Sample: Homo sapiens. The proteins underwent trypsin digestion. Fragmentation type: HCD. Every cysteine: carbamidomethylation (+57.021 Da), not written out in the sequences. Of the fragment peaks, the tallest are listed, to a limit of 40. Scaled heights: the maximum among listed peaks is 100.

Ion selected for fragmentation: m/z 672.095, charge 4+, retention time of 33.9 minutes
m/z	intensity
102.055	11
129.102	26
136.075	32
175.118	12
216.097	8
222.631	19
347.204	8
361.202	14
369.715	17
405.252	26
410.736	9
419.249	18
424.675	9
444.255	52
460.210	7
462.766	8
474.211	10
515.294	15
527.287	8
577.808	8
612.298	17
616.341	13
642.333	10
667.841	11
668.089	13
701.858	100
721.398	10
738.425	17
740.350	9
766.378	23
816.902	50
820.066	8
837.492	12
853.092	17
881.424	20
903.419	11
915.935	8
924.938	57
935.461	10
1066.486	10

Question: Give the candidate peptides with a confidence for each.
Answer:
1. KVRPQEVSETEPSRDMLSTAPTAR, 99%

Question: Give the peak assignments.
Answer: y13(2+) = 701.858, y17(2+) = 924.938, y4 = 444.255, y15(2+) = 816.902, y14(2+) = 766.378, y16(2+) = 881.424, y4(2+) = 222.631, b7(2+) = 419.249, y23(3+) = 853.092, b6(2+) = 369.715, b6 = 738.425, y5 = 515.294, b6-NH3(2+) = 361.202, y6 = 616.341, prec-NH3(4+)+i = 668.089, b7 = 837.492, y1 = 175.118, imm E = 102.055, prec-NH3(4+) = 667.841, b6-NH3 = 721.398, b11(2+) = 642.333, b16(2+) = 935.461, b7-NH3(2+) = 410.736, b10(2+) = 577.808, b9(2+) = 527.287, y3 = 347.204, y22(3+) = 820.066, b8(2+) = 462.766, y17-H2O(2+) = 915.935

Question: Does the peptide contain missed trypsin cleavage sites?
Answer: 2, located after K1 and R14.

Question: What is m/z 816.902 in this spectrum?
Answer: Peak at m/z 816.902, assigned y15(2+): the last 15 residues (TEPSRDMLSTAPTAR), charge 2+.